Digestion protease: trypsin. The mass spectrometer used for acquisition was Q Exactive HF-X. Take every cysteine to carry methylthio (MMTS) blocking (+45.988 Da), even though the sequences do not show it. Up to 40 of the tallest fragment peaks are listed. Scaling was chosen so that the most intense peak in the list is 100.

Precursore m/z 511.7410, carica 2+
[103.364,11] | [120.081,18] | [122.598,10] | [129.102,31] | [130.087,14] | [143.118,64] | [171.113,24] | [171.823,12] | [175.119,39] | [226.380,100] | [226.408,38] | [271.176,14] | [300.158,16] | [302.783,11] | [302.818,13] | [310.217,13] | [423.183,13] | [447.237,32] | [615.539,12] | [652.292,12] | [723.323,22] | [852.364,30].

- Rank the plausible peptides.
  AVEATQVCR (90%); alternatively AVEAEKCAR (10%)
The evidence is split between these peptides.

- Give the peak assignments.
  143.118: a2, 171.113: b2, 175.119: y1, 300.158: b3, 423.183: y3, 652.292: y5, 723.323: y6, 852.364: y7

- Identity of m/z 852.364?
  The peak at m/z 852.364 is y7: the last 7 residues (EATQVCR), charge 1+.